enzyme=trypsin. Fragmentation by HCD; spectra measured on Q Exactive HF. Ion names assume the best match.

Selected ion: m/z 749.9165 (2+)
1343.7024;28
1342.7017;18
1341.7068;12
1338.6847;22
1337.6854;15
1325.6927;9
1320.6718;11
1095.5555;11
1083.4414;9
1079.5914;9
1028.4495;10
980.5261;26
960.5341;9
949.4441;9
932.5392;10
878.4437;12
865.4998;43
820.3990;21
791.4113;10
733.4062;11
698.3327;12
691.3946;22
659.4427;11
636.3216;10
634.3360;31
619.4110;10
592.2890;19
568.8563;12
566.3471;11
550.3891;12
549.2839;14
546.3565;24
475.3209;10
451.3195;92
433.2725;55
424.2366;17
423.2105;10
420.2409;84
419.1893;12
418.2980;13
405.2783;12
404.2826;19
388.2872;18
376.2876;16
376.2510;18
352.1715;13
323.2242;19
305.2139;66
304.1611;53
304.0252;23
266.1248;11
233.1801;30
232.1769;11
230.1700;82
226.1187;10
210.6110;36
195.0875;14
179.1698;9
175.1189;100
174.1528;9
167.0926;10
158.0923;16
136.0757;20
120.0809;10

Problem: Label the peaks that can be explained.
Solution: y1+ +R (175.1189) | y8+ (865.4998) | y9+ +D (980.5261) | y10+ +D (1095.5555) | b1+ +[TMTpro]-V (404.2826) | b3+ +DD (634.3360) | b4+ +V (733.4062) | b6+ +IN (960.5341) | y1-NH3+ (158.0923) | y3-NH3+ (352.1715) | y4-NH3+ (423.2105) | y6-NH3+ (636.3216) | a1+ (376.2876) | a6+ (932.5392) | internal-AGH (266.1248) | cleaved tag (305.2139)

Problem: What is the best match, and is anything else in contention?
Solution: [TMTpro]-VDDVINVAGHR
Reliability: firm
Not ruled out: nothing close

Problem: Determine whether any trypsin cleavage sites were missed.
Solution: None.